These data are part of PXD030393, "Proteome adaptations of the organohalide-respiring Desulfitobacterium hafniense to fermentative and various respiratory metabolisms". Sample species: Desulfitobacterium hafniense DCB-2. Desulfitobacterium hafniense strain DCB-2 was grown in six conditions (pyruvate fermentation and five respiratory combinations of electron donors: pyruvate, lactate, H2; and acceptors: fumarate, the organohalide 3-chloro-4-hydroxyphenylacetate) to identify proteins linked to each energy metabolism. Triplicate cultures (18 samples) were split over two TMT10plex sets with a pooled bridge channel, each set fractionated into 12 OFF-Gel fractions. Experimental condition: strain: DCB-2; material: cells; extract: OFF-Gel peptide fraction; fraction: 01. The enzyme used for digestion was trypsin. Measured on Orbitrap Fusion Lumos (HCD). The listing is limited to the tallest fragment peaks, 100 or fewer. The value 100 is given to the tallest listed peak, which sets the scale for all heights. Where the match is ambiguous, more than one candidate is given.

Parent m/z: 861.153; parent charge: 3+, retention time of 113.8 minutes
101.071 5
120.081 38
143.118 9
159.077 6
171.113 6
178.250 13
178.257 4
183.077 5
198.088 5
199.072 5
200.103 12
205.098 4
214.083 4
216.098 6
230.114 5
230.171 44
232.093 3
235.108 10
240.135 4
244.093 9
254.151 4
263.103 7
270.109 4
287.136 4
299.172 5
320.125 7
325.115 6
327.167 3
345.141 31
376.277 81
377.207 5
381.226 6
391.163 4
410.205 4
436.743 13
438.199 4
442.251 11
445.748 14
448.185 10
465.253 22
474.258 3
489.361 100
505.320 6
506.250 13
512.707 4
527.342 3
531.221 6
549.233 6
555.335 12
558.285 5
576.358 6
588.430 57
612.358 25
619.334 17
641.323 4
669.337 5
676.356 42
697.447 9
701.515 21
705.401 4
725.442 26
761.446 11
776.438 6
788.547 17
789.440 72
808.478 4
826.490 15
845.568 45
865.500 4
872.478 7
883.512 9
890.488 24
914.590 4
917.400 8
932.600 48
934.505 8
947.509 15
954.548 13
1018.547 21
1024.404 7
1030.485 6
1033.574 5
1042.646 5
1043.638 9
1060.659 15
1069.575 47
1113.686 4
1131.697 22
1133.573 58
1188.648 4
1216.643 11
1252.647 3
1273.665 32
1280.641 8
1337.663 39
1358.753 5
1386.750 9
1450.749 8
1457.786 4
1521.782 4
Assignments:
* 376.277 = y1
* 489.361 = y2
* 588.430 = y3
* 701.515 = y4
* 788.547 = y5
* 845.568 = y6
* 932.600 = y7
* 1060.659 = y8
* 1131.697 = y9
* 377.207 = b1
* 506.250 = b2
* 619.334 = b3
* 676.356 = b4
* 789.440 = b5
* 890.488 = b6
* 947.509 = b7
* 1018.547 = b8
* 1133.573 = b9
* 1280.641 = b10
* 1337.663 = b11
* 1450.749 = b12
* 1521.782 = b13
* 914.590 = y7-H2O
* 1042.646 = y8-H2O
* 1043.638 = y8-NH3
* 1113.686 = y9-H2O
* 442.251 = b2-CH4SO
* 555.335 = b3-CH4SO
* 612.358 = b4-CH4SO
* 725.442 = b5-CH4SO
* 826.490 = b6-CH4SO
* 872.478 = b6-H2O
* 883.512 = b7-CH4SO
* 954.548 = b8-CH4SO
* 1069.575 = b9-CH4SO
* 1216.643 = b10-CH4SO
* 1273.665 = b11-CH4SO
* 1386.750 = b12-CH4SO
* 1457.786 = b13-CH4SO
* 761.446 = a5
* 1252.647 = a10
* 143.118 = int. LG-CO
* 159.077 = int. TG
* 171.113 = int. LG
* 198.088 = int. QS-H2O
* 200.103 = int. AQ
* 205.098 = int. FG
* 214.083 = int. SGS-H2O
* 216.098 = int. QS
* 230.114 = int. TGA
* 232.093 = int. SGS
* 235.108 = int. DF-CO
* 244.093 = int. GAD
* 263.103 = int. DF
* 287.136 = int. AQS
* 320.125 = int. DFG
* 345.141 = int. TGAD
* 391.163 = int. GADF
* 101.071 = Q immonium
* 120.081 = F immonium
* 230.171 = intact tag
Candidate: (tmt)-M(ox)ELGITGADFGIAQSGSLVLK(tmt) 99%
Modified residues: a TMT 6/10/11-plex tag on the N-terminus, oxidation on M1 and a TMT 6/10/11-plex tag on K21; Formula: C109[13C]8H195N25[15N]2O35S; Theoretical neutral mass: 2580.4239 Da; Bond coverage: 20 of 20; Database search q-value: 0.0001; Organism: Desulfitobacterium hafniense; Residues whose order the peaks leave open: none